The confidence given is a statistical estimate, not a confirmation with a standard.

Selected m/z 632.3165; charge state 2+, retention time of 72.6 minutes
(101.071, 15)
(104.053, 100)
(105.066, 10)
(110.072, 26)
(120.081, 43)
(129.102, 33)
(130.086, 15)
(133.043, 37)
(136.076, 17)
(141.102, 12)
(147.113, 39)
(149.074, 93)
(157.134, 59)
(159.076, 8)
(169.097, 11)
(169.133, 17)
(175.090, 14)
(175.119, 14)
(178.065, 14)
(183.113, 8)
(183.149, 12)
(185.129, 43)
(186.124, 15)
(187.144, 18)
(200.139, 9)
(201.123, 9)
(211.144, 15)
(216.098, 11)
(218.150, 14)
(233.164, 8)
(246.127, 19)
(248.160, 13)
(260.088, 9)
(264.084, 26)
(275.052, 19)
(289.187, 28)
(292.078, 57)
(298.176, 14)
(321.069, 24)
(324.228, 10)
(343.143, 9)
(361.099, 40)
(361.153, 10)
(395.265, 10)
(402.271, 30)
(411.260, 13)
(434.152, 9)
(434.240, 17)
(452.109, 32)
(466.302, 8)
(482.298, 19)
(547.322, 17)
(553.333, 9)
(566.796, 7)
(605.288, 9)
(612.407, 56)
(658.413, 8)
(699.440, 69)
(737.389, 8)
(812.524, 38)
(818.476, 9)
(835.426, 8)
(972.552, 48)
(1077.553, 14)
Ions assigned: 104.053 (imm. M), 129.102 (y1-H2O), 130.086 (y1-NH3), 133.043 (imm. C(cam)), 147.113 (y1), 200.139 (y2-H2O), 201.123 (y2-NH3), 218.150 (y2), 264.084 (a2), 289.187 (y3), 292.078 (b2), 298.176 (int(ISP)), 324.228 (int(PIL)), 343.143 (int(C[Carbamidomethyl]IS-H2O)), 361.153 (int(C[Carbamidomethyl]IS)), 395.265 (int(PILA)), 402.271 (y4), 411.260 (int(ISPI)), 434.152 (int(C[Carbamidomethyl]C[Carbamidomethyl]I)), 452.109 (b3), 466.302 (int(PILAA)), 566.796 (y10++), 612.407 (y6), 699.440 (y7), 812.524 (y8), 972.552 (y9)
Suggested sequence: MC[Carbamidomethyl]C[Carbamidomethyl]ISPILAAK (0.99)
Mods: carbamidomethylation on C2 and carbamidomethylation on C3; Elemental formula: C53H94N14O15S3; Species: Dicentrarchus labrax; Neutral mass: 1262.618 Da; Order not fixed by the main ion series: P6-I7

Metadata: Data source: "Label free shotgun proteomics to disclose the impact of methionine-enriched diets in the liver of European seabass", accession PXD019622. Origin (species): Dicentrarchus labrax. Experimental condition: material: liver; time: 85 days of feeding. The peptides result from digestion with trypsin. Acquisition instrument: Q Exactive.